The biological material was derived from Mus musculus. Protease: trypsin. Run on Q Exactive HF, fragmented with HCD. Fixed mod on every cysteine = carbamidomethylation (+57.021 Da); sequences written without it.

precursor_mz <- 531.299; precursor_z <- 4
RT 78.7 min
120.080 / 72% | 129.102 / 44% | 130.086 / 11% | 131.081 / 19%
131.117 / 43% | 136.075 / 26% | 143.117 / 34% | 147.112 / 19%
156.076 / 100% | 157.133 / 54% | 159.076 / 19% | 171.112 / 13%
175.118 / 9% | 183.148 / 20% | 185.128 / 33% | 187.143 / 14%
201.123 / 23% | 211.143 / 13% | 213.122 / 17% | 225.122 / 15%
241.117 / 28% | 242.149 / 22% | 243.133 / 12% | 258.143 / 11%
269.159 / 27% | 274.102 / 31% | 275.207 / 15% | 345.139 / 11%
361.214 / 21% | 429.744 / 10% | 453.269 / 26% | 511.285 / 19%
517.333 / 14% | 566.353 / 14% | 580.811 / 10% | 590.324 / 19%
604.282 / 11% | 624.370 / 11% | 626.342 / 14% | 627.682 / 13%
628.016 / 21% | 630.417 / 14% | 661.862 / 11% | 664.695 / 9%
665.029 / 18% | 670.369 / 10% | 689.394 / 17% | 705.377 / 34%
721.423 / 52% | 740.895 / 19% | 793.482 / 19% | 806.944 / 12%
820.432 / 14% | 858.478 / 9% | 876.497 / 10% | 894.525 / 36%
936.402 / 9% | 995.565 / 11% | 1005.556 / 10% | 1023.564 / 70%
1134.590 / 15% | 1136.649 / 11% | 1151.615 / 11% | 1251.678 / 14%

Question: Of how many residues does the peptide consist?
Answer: Residue count: 18.

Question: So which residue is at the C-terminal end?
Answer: Histidine, H.

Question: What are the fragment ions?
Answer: imm F 120.080 | y1 156.076 | b2-NH3 225.122 | b2 242.149 | y2 269.159 | y6^2+ 361.214 | y7^2+ 429.744 | internal PILE 453.269 | y4 511.285 | internal PILEL 566.353 | y5 624.370 | y16^3+ 627.682 | y16^3+ M+1 628.016 | y17^3+ 670.369 | y6 721.423 | y7 858.478 | y15^2+ 876.497 | y8 1005.556

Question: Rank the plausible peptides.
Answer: LQEVVRPPPTFHPILELH [99%]

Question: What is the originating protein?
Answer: Proline-rich protein 33 (Prr33, Q8C494), residues 227 to 244.